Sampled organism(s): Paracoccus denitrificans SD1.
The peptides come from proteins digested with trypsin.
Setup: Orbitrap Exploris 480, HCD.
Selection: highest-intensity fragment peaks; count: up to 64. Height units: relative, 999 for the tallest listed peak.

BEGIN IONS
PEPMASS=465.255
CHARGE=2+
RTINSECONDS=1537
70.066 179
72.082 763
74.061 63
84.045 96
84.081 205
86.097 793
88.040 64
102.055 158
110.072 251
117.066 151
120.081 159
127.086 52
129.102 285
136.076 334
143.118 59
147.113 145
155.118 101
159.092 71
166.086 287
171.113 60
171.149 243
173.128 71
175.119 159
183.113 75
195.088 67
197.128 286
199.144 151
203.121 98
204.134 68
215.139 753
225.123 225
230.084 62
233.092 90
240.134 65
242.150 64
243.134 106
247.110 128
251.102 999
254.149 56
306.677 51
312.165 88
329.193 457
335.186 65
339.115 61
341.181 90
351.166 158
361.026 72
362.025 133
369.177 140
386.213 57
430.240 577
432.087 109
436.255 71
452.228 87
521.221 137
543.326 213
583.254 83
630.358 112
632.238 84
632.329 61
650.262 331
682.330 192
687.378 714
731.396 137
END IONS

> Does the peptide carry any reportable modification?
No reportable modification.

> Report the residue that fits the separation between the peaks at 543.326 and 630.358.
A gap of 87.032 fits serine (S), residue mass 87.032.

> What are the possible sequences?
ELGSITPGR - confident

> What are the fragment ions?
- imm(L/I), 86.097
- a(2), 215.139
- y(7), 687.378
- y(4), 430.240
- y(3), 329.193
- b(2)-18, 225.123
- y(5), 543.326
- imm(P), 70.066
- y(1), 175.119
- a(1), 102.055
- b(4)-18, 369.177
- y(6), 630.358
- b(2), 243.134
- imm(E-18), 84.045
- y(3)-17, 312.165
- y(7)-18^2+, 335.186
- imm(T), 74.061
- y(6)-18^2+, 306.677

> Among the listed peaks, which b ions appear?
b2.